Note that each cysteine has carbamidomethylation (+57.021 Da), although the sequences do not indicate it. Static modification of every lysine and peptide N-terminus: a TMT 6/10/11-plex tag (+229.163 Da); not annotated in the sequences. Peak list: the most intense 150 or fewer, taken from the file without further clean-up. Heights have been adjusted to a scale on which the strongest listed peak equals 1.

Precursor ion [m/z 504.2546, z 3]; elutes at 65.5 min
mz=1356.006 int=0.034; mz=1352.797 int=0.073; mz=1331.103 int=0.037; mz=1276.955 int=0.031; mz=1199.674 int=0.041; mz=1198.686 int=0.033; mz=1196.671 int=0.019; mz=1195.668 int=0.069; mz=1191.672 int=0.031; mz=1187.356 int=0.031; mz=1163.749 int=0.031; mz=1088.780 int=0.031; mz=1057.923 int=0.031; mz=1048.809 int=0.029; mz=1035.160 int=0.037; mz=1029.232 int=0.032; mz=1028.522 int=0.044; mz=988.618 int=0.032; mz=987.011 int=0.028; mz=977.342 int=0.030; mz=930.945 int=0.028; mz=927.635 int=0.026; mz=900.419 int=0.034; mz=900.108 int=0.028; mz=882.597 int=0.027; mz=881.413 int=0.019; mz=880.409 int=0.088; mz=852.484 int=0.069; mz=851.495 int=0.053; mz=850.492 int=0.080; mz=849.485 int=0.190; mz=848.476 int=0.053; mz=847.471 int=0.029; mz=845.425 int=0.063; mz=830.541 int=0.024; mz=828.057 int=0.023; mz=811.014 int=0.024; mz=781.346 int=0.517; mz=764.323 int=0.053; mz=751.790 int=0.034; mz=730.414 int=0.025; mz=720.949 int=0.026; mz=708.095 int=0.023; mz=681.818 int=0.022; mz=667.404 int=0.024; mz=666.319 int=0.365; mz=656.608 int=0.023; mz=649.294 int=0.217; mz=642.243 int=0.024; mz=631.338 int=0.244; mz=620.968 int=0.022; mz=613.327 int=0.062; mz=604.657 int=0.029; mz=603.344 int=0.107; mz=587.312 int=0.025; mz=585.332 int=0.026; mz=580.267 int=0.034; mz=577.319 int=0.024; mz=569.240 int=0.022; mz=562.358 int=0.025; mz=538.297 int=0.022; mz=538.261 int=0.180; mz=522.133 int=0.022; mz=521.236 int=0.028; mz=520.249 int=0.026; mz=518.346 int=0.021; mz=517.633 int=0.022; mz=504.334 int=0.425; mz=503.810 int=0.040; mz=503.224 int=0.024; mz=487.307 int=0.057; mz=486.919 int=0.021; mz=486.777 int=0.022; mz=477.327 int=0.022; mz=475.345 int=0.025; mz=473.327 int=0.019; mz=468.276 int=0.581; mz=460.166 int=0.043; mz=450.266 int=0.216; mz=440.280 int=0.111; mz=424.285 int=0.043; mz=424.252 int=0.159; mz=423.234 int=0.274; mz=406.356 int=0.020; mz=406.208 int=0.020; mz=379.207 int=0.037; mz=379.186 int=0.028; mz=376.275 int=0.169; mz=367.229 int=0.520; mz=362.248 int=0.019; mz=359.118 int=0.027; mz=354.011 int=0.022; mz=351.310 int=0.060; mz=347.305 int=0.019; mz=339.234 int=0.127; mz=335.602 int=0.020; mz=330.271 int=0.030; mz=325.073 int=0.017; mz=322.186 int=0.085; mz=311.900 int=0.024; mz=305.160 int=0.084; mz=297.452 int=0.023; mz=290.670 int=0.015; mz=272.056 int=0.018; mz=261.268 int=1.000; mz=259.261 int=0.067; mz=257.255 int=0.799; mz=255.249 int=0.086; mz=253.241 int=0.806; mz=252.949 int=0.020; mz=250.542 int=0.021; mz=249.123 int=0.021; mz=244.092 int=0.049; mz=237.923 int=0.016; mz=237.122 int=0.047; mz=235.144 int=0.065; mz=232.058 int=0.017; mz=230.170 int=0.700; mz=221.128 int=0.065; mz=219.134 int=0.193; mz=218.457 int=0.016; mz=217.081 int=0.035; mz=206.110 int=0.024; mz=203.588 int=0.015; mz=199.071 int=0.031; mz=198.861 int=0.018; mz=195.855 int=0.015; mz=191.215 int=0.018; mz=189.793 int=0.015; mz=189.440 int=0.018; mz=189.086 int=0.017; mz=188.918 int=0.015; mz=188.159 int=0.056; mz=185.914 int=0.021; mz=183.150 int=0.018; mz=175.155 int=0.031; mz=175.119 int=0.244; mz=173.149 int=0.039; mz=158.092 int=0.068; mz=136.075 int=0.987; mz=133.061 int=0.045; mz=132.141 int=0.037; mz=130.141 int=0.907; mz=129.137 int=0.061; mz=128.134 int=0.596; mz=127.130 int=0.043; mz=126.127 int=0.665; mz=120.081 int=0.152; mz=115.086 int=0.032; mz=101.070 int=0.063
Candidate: HTYVDQDTFR
How sure: 99%
Competing matches: n/a
Modified residues: only the fixed ones
Mass error: +0.3 ppm
Matched intensity: 56%
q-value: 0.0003
Stretches of unproven order: none
Peak annotations: 175.119 (y1 +R); 322.186 (y2 +F); 423.234 (y3 +T); 538.261 (y4 +D); 666.319 (y5 +Q); 781.346 (y6 +D); 880.409 (y7 +V); 367.229 (b1 +H); 468.276 (b2 +T); 631.338 (b3 +Y); 158.092 (y1-NH3); 305.160 (y2-NH3); 406.208 (y3-NH3); 520.249 (y4-H2O); 521.236 (y4-NH3); 649.294 (y5-NH3); 764.323 (y6-NH3); 450.266 (b2-H2O); 613.327 (b3-H2O); 339.234 (a1); 440.280 (a2); 603.344 (a3); 189.086 (int. DT-CO); 199.071 (int. DT-H2O); 217.081 (int. DT); 221.128 (int. TF-CO); 244.092 (int. DQ); 249.123 (int. TF); 359.118 (int. DQD); 460.166 (int. DQDT); 101.070 (immonium Q); 120.081 (immonium F); 136.075 (immonium Y); 230.170 (tag ion); 126.127 (reporter ion); 127.130 (reporter ion); 128.134 (reporter ion); 129.137 (reporter ion); 130.141 (reporter ion); 881.413 (y7 iso1)

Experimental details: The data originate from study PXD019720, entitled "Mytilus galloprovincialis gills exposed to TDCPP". The sample under study is from Mytilus galloprovincialis. Recorded for this sample: run type: fraction series; material: gills; mixed conditions: control, solvent control (acetone) and TDCPP 10 µg/L at 7 and 28 days; extract: high pH reversed-phase peptide fraction; fraction: fraction 6. Digestion enzyme: trypsin. What were the spectra measured on? LTQ Orbitrap Elite.